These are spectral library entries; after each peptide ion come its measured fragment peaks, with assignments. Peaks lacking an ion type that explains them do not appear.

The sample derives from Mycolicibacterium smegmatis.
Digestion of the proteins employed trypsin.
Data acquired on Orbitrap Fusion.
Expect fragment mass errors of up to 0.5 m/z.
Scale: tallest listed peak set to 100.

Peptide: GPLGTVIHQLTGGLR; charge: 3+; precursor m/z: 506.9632
* 127.11 -> 100 "a2";
* 155.09 -> 90 "b2";
* 173.09 -> 5 "y3++";
* 175.16 -> 15 "y1";
* 240.16 -> 43 "a3";
* 251.14 -> 12 "b3-NH3";
* 268.16 -> 9 "b3";
* 325.17 -> 13 "b4";
* 345.25 -> 5 "y3";
* 379.19 -> 9 "b8-H2O++";
* 402.28 -> 14 "y4";
* 432.30 -> 4 "y8-H2O++";
* 441.36 -> 76 "y8++";
* 497.97 -> 21 "y9++";
* 503.28 -> 33 "y5";
* 504.24 -> 8 "y5 13C";
* 547.45 -> 10 "y10++";
* 589.05 -> 9 "y11-H2O++";
* 598.17 -> 10 "y11++";
* 616.41 -> 48 "y6";
* 626.60 -> 52 "y12++";
* 683.16 -> 26 "y13++";
* 726.46 -> 4 "y7-H2O";
* 727.41 -> 7 "y7-NH3";
* 744.46 -> 68 "y7";
* 745.41 -> 23 "y7 13C";
* 864.48 -> 5 "y8-NH3";
* 881.52 -> 79 "y8";
* 882.53 -> 34 "y8 13C";
* 994.62 -> 23 "y9";
* 995.57 -> 13 "y9 13C";
* 1093.61 -> 4 "y10"
Confidence: 0.99

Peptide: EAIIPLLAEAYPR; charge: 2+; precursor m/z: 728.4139
* 136.08 -> 4 "imm. Y";
* 157.10 -> 10 "y1-H2O";
* 173.13 -> 12 "a2";
* 175.16 -> 9 "y1";
* 183.14 -> 18 "b2-H2O";
* 201.05 -> 47 "b2";
* 255.21 -> 5 "y2-NH3";
* 272.18 -> 7 "y2";
* 296.09 -> 9 "b3-H2O";
* 314.20 -> 33 "b3";
* 399.34 -> 4 "a4";
* 435.24 -> 4 "y3";
* 489.31 -> 7 "y4-NH3";
* 506.28 -> 9 "y4 or b5-H2O";
* 515.35 -> 6 "y9++";
* 706.37 -> 14 "y6";
* 819.49 -> 18 "y7";
* 820.51 -> 5 "y7 13C";
* 1029.62 -> 100 "y9";
* 1030.59 -> 32 "y9 13C";
* 1142.66 -> 11 "y10";
* 1143.73 -> 4 "y10 13C"
Confidence: 0.99

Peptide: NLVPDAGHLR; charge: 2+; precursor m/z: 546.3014
* 175.06 -> 7 "y1";
* 200.09 -> 50 "a2";
* 228.18 -> 35 "b2";
* 309.21 -> 4 "b3-H2O";
* 310.21 -> 7 "b3-NH3";
* 327.26 -> 34 "b3";
* 383.32 -> 30 "y7++";
* 408.22 -> 5 "y3-NH3";
* 482.24 -> 5 "y4";
* 553.38 -> 49 "y5";
* 554.38 -> 5 "y5 13C";
* 668.28 -> 11 "y6";
* 669.35 -> 5 "y6 13C";
* 748.43 -> 3 "y7-NH3";
* 765.40 -> 100 "y7";
* 766.41 -> 18 "y7 13C";
* 864.60 -> 12 "y8";
* 865.55 -> 4 "y8 13C"
Confidence: 0.99

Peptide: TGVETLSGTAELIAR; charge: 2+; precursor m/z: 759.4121
* 159.10 -> 23 "b2";
* 175.09 -> 34 "y1";
* 258.11 -> 17 "b3";
* 359.14 -> 15 "y3";
* 387.13 -> 20 "b4";
* 470.23 -> 17 "b5-H2O";
* 472.32 -> 15 "y4";
* 583.25 -> 15 "b6-H2O";
* 750.47 -> 14 "prec-H2O++";
* 830.48 -> 45 "y8";
* 831.33 -> 24 "y8 13C";
* 917.55 -> 100 "y9";
* 918.58 -> 16 "y9 13C";
* 1030.57 -> 26 "y10";
* 1131.64 -> 33 "y11";
* 1260.77 -> 20 "y12"
Confidence: 0.99

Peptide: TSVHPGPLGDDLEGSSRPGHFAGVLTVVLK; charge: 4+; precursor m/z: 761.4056
* 147.18 -> 25 "y1";
* 213.08 -> 15 "b4++";
* 260.14 -> 31 "y2 or a3";
* 288.14 -> 18 "b3";
* 359.28 -> 74 "y3";
* 360.18 -> 15 "y3 13C";
* 425.25 -> 53 "b4";
* 426.29 -> 15 "b4 13C";
* 458.32 -> 34 "y4";
* 579.17 -> 16 "b6";
* 672.44 -> 42 "y6";
* 715.61 -> 22 "b21+++";
* 771.48 -> 25 "y7";
* 791.00 -> 34 "y15++";
* 828.69 -> 33 "y8";
* 863.31 -> 100 "y17++";
* 873.73 -> 45 "y26+++";
* 899.52 -> 35 "y9";
* 927.70 -> 73 "y18++";
* 984.41 -> 24 "y19++";
* 999.20 -> 30 "b20++";
* 1076.57 -> 44 "b11";
* 1077.59 -> 34 "b11 13C"
Confidence: 0.98